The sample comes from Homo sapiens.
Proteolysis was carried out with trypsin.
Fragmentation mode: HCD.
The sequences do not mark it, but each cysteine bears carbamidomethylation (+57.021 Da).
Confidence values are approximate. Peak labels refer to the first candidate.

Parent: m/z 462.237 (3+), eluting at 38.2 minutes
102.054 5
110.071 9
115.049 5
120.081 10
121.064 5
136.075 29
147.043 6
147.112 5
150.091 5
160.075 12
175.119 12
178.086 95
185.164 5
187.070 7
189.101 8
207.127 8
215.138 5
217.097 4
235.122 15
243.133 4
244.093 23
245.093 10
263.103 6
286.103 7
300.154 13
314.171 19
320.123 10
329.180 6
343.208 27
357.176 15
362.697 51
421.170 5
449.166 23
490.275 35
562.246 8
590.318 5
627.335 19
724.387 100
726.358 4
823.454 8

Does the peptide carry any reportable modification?
Yes, as follows: acetylation on the N-terminus.

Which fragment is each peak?
* 175.119 = y(1) +R
* 343.208 = y(3) +PA
* 490.275 = y(4) +F
* 627.335 = y(5) +H
* 314.171 = y(5)^2
* 724.387 = y(6) +P
* 362.697 = y(6)^2
* 823.454 = y(7) +V
* 590.318 = y(11)^2
* 263.103 = b(2) +[+42.0106]-YG
* 320.123 = b(3) +G
* 449.166 = b(4) +E
* 562.246 = b(5) +L
* 245.093 = b(2)-H2O
* 178.086 = a(1)
* 421.170 = a(4)
* 115.049 = internal GG
* 187.070 = internal GE
* 215.138 = internal EL-CO
* 243.133 = internal EL
* 244.093 = internal GGE
* 300.154 = internal GEL
* 357.176 = internal GGEL
* 102.054 = imm(E)
* 110.071 = imm(H)
* 120.081 = imm(F)
* 136.075 = imm(Y)

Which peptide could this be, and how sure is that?
1. [+42.0106]-YGGELVPHFPAR, probability 99%

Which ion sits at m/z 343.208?
The signal at m/z 343.208 is annotated y(3): the last 3 residues (PAR), charge 1+.

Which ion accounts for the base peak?
Peak m/z 724.387 -> y(6): the last 6 residues (PHFPAR), charge 1+.

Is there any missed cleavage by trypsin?
No, none.

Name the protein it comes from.
Filamin-B (FLNB, O75369), residues 1208 to 1219.